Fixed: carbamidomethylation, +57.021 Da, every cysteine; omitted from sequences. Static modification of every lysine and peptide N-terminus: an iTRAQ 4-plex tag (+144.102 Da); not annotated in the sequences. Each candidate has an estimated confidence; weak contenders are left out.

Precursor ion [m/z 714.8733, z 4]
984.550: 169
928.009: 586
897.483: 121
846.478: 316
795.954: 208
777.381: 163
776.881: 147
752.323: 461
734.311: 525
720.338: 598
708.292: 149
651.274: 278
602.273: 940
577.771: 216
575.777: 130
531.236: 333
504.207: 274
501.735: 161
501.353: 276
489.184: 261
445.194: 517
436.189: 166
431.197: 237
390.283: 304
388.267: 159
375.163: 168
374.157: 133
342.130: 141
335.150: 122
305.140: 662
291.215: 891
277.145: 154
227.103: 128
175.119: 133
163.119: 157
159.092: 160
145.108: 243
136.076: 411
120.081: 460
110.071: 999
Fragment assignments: 291.215 -> y1 +K; 390.283 -> y2 +V; 897.483 -> y6; 795.954 -> y12++; 846.478 -> y13++ +T; 928.009 -> y14++ +Y; 984.550 -> y15++ +L; 375.163 -> b2 +DD; 504.207 -> b3 +E; 651.274 -> b4 +F; 752.323 -> b5 +T; 445.194 -> b6++ +H; 501.735 -> b7++ +L; 734.311 -> b5-H2O; 436.189 -> b6-H2O++; 110.071 -> Imm-H; 120.081 -> Imm-F; 136.076 -> Imm-Y; 145.108 -> cleaved tag
Candidate peptides:
  DDEFTHLYTLIVRPDNTYEVK: 99%
Chemical formula: C124[13C]6H198N30[15N]2O40; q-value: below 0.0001; Protein match: Calreticulin (Calr, P14211); Organism: Mus musculus; Observed mass: 2855.464 Da; Stretches of unproven order: D1-D2, L10-D15, N16-E19

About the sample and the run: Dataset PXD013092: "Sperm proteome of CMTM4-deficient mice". Sample organism: Mus musculus. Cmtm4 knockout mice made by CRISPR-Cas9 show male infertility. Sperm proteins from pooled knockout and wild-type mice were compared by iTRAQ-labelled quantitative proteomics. Sample details: material: sperm; itraq mix: Cmtm4 knockout and wild type. Protein digestion was performed with trypsin. The mass spectrometer used for acquisition was Q Exactive.